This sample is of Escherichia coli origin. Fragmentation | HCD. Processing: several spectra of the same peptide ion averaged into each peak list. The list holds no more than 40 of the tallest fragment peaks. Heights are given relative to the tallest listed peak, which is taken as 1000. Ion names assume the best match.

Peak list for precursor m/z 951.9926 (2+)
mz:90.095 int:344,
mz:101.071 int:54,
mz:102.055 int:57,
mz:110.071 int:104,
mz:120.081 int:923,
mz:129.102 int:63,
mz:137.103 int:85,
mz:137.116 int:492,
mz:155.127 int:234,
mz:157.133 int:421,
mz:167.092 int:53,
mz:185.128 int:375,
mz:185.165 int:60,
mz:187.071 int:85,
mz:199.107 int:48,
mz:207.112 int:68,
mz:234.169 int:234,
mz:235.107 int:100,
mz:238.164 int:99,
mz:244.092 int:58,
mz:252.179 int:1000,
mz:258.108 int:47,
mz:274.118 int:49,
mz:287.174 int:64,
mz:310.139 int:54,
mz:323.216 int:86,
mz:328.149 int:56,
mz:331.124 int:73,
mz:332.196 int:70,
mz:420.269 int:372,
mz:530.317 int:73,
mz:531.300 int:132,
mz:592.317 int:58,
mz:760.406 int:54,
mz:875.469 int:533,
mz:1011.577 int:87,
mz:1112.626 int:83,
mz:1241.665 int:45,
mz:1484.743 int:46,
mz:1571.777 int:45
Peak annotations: 155.127 = y(1), 252.179 = y(2), 323.216 = y(3), 420.269 = y(4), 875.469 = y(8), 1011.577 = y(9), 1112.626 = y(10), 1241.665 = y(11), 1484.743 = y(14), 1571.777 = y(15), 185.128 = b(2), 332.196 = b(3), 137.116 = y(1)-H2O, 234.169 = y(2)-H2O, 531.300 = y(5)-NH3, 760.406 = y(7)-H2O, 157.133 = a(2), 187.071 = internal GE, 199.107 = internal PT, 207.112 = internal FS-CO, 235.107 = internal FS, 238.164 = internal TK[Label:13C(6)15N(2)], 244.092 = internal GGE, 258.108 = internal EQ, 310.139 = internal PTE-H2O, 328.149 = internal PTE, 331.124 = internal SGGE, 101.071 = immonium Q, 102.055 = immonium E, 120.081 = immonium F
Plausible peptides:
#1 ALFSGGEETK[Label:13C(6)15N(2)]PTEQPAPK[Label:13C(6)15N(2)] | 99%
Taxon: Escherichia coli; Residues whose order the peaks leave open: A1-L2, G5-E7, P11-Q14